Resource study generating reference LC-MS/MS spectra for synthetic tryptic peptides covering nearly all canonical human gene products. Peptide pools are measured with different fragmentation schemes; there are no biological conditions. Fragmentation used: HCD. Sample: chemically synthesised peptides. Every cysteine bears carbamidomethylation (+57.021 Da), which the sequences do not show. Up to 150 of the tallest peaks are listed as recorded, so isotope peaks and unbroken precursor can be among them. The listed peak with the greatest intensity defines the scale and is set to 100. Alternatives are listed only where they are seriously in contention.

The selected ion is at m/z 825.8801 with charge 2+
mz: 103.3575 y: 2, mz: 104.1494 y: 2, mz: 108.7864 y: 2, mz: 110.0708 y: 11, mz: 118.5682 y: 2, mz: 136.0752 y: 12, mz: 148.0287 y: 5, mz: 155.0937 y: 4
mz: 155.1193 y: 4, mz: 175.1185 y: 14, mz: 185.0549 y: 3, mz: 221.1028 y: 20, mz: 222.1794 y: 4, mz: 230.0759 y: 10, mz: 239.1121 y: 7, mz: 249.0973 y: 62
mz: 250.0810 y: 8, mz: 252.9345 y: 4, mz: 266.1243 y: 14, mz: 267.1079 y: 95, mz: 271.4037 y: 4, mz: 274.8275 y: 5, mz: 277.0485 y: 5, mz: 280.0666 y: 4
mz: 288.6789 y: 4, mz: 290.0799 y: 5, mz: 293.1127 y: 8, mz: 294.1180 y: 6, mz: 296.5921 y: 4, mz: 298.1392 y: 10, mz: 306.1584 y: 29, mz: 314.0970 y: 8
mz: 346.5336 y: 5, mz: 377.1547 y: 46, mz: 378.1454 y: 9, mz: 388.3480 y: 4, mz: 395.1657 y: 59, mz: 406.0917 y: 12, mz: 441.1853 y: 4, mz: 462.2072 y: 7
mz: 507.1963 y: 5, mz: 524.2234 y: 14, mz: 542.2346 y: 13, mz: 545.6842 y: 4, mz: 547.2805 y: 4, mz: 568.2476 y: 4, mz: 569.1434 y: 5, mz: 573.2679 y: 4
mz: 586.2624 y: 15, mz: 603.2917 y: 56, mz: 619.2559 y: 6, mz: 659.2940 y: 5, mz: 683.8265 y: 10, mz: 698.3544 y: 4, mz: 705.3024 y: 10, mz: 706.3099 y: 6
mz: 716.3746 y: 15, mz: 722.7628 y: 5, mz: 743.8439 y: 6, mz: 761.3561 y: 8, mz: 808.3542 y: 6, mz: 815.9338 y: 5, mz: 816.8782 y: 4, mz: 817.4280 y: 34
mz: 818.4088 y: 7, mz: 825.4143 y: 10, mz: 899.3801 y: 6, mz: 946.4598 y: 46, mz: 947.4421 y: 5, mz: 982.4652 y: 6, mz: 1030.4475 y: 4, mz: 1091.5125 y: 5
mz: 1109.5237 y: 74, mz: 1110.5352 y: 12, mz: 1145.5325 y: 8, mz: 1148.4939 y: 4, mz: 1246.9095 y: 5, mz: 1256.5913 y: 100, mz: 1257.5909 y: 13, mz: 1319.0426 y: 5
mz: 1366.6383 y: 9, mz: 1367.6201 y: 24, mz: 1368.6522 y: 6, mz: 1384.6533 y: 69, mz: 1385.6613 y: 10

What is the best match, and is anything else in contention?
EHQFYETLPAEMR (very strong, 99%)

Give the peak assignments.
immonium H (110.07), immonium Y (136.08), y1 (175.12), a2 (239.11), b2-H2O (249.10), internal-HQ (266.12), b2 (267.11), internal-YE (293.11), internal-PAE (298.14), y2 (306.16), b3-H2O (377.15), b3-NH3 (378.15), b3 (395.17), b4-H2O (524.22), b4 (542.23), b9²⁺ (573.27), y5-NH3 (586.26), y5 (603.29), y11-H2O²⁺ (683.83), y6-H2O (698.35), b5 (705.30), b5 M+1 (706.31), y6 (716.37), y12²⁺ (761.36), p-H2O²⁺ (816.88), y7 (817.43), y8 (946.46), b8-H2O (1030.45), y9-H2O (1091.51), y9 (1109.52), y9 M+1 (1110.54), b9 (1145.53), y10 (1256.59), y10 M+1 (1257.59), y11-H2O (1366.64), y11-NH3 (1367.62), y11 (1384.65), y11 M+1 (1385.66)

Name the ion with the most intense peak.
m/z 1256.5913: y10, the last 10 residues (FYETLPAEMR), charge 1+.